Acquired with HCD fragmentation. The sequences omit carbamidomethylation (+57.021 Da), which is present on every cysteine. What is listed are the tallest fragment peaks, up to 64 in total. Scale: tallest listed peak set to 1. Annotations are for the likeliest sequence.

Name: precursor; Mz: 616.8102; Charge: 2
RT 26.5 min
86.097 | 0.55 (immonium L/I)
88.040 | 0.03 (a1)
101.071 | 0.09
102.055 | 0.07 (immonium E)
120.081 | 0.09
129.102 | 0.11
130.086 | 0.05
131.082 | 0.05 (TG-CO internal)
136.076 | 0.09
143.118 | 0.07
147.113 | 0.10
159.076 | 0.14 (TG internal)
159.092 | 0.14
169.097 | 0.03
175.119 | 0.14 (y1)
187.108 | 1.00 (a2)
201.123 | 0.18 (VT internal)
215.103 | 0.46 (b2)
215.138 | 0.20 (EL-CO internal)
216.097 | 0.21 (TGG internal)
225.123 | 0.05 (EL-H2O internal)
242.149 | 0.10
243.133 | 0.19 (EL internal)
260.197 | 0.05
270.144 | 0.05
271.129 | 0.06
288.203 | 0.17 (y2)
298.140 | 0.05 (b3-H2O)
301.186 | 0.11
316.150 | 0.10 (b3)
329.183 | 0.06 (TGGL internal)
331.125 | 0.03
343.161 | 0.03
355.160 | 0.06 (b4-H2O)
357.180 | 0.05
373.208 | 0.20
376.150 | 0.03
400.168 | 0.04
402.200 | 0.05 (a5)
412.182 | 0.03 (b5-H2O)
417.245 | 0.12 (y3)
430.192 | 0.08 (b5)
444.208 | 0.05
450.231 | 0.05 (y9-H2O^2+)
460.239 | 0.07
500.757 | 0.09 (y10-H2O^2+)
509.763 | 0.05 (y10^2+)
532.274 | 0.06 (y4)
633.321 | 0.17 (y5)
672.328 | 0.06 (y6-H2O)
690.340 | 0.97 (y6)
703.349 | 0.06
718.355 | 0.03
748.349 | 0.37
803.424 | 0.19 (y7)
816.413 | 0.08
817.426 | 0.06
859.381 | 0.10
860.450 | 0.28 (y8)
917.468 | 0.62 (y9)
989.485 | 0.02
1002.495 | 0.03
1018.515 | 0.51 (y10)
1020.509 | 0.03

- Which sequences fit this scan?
  DVTGGLGTDELR (99%)

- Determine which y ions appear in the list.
  y1, y2, y3, y4, y5, y6, y7, y8, y9 and y10.